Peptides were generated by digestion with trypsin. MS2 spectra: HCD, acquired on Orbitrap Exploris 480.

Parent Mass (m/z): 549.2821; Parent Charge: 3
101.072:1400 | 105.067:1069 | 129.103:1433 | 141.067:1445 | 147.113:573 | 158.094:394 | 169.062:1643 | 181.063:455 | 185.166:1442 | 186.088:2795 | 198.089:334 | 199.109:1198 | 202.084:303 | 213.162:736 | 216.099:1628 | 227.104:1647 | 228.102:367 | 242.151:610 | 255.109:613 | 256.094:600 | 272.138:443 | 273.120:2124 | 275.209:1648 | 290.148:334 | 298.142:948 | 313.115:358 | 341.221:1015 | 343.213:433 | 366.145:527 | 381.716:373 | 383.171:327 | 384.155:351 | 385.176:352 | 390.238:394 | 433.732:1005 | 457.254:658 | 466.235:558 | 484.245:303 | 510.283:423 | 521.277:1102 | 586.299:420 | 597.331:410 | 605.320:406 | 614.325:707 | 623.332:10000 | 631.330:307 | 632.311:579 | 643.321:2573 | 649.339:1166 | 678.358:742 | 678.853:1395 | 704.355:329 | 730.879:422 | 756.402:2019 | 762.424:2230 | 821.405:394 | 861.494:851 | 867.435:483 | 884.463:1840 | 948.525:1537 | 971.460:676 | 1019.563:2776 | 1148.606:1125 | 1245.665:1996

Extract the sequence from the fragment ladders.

Precursor m/z 549.2821, charge 3+, neutral mass 1644.824 Da.

Beginning at water plus a proton (19.018), read the y ions from the C-terminus:
y1 147.113: +128.095 = K
y2 275.209: +128.096 = K
y3 390.238: +115.029 = D
y4 521.277: +131.039 = M
y5 649.339: +128.062 = Q
y6 762.424: +113.085 = L/I
y7 861.494: +99.070 = V
y8 948.525: +87.031 = S
y9 1019.563: +71.038 = A
y10 1148.606: +129.043 = E
y11 1245.665: +97.059 = P
Last y ion to whole peptide (MH+): 400.17 = a gap (residues unknown)

b series read N-terminus first; origin at a proton (1.007):
b2 186.088: +185.081 = a gap consistent with A + N, or G + Q
b3 273.120: +87.032 = S

Given the precursor mass, the b ion at 273.120 and the y ion at 1245.665 break bonds that are 128.05 apart: Q

Partial sequence: [gap 185.081]SQPEASVLQMDKK. Any L could be I.

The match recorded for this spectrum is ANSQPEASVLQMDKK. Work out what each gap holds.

AN accounts for the 185.081 gap (calc. 185.080).
Total: 1644.814 Da calculated, 1644.824 Da from the precursor.

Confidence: secure
Peak assignments: 147.113 (y1) | 275.209 (y2) | 390.238 (y3) | 521.277 (y4) | 649.339 (y5) | 762.424 (y6) | 381.716 (y6^2+) | 861.494 (y7) | 948.525 (y8) | 1019.563 (y9) | 510.283 (y9^2+) | 1148.606 (y10) | 1245.665 (y11) | 623.332 (y11^2+) | 730.879 (y13^2+) | 186.088 (b2) | 273.120 (b3) | 129.103 (y1-18) | 631.330 (y5-18) | 632.311 (y5-17) | 614.325 (y11-18^2+) | 678.358 (y12-18^2+) | 678.853 (y12-17^2+) | 169.062 (b2-17) | 255.109 (b3-18) | 256.094 (b3-17) | 383.171 (b4-18) | 384.155 (b4-17) | 158.094 (a2) | 198.089 (SQ-18 internal) | 199.109 (PE-28 internal) | 202.084 (NS internal) | 216.099 (SQ internal) | 227.104 (PE internal) | 242.151 (LQ internal) | 298.142 (PEA internal) | 385.176 (PEAS internal) | 484.245 (PEASV internal) | 597.331 (PEASVL internal) | 101.072 (Imm-Q)
Further peaks fit a co-eluting peptide: VIQLGENPAR/2 at m/z 548.81, with 213.162 (b2) | 341.221 (b3) | 343.213 (y3) | 457.254 (y4) | 586.299 (y5) | 643.321 (y6) | 756.402 (y7) | 884.463 (y8)